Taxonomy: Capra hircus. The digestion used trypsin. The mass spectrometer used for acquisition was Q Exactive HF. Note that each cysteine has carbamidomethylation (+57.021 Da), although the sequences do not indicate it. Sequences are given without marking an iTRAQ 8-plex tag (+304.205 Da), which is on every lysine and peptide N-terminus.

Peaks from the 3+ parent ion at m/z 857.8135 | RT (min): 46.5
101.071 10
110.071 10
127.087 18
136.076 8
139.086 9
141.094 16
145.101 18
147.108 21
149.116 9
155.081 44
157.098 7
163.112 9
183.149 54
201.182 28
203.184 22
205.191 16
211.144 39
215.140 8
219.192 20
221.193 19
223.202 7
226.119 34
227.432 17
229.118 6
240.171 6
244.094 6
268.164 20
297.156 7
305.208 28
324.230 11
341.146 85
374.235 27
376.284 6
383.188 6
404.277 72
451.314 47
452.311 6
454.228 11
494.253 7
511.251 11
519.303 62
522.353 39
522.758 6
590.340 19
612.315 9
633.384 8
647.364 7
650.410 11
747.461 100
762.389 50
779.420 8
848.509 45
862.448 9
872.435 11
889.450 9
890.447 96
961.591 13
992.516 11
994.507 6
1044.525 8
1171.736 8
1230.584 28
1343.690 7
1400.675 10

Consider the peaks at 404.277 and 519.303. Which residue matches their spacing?
With a residue mass of 115.027, asparagine (N) with deamidation matches the gap of 115.026.

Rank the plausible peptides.
VN(deam)AGDQPGADLGPLITPQAK, very high

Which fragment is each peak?
Imm-Q = 101.07, int PG-CO = 127.09, int PG = 155.08, int PL-CO = 183.15, int PL = 211.14, int IT = 215.14, int QP = 226.12, int DL = 229.12, int DQ = 244.09, int LGP = 268.16, int PQA = 297.16, cleaved tag = 305.21, int DQP = 341.15, y4^2+ = 374.24, a1 = 376.28, int DLGP = 383.19, b1 = 404.28, y1 = 451.31, int PGADL = 454.23, int PGADLG = 511.25, b2 = 519.30, y2 = 522.35, b3 = 590.34, y3-NH3 = 633.38, b4 = 647.36, y3 = 650.41, y4 = 747.46, b5 = 762.39, y5 = 848.51, a6 = 862.45, b6-H2O = 872.44, b6 = 890.45, y6 = 961.59, b8 = 1044.53, y8 = 1171.74, b10 = 1230.58, b12 = 1400.68

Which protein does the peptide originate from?
Methylmalonate-semialdehyde/malonate-semialdehyde dehydrogenase [acylating], mitochondrial (A0A8C2PHC7), residues 345 to 364 (other genes whose proteins hold it: 4).